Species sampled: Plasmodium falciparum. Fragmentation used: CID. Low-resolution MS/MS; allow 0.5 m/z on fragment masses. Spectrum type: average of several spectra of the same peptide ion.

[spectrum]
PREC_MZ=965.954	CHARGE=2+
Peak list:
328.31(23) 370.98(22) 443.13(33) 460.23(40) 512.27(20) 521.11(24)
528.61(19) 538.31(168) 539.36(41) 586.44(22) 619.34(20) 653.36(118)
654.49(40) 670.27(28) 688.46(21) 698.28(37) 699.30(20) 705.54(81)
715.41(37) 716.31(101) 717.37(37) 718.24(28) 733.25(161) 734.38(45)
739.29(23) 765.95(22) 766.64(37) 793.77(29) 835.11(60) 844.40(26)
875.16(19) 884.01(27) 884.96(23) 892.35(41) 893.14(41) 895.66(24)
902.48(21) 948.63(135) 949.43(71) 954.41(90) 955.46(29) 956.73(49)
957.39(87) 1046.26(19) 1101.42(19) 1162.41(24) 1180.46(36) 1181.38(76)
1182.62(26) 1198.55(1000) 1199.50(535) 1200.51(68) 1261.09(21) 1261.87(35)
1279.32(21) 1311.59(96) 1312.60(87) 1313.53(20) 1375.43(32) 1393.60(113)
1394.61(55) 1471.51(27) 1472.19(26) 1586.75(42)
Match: FPTNC[Carbamidomethyl]IPFSTIDYNNK [very strong, 99%]
Modifications: carbamidomethylation on C5
Formula: C87H127N21O27S
Calculated monoisotopic mass: 1929.8931 Da
Share of listed intensity explained: 66%
Residues whose order the peaks leave open: P2-N4, P7-F8, S9-I11, Y13-K16
Fragment ions:
- y10, 1198.55
- y10 isotope, 1199.50
- y4, 538.31
- b6, 733.25
- y5, 653.36
- b12, 1393.60
- b6-NH3, 716.31
- y11, 1311.59
- y8, 954.41
- y11 isotope, 1312.60
- b12 isotope, 1394.61
- b6 isotope, 734.38
- y15++, 892.35
- y4 isotope, 539.36
- b4, 460.23
- y5 isotope, 654.49
- b6-NH3 isotope, 717.37
- b6-H2O, 715.41
- y10-H2O, 1180.46
- b4-NH3, 443.13
- y8 isotope, 955.46
- y4-NH3, 521.11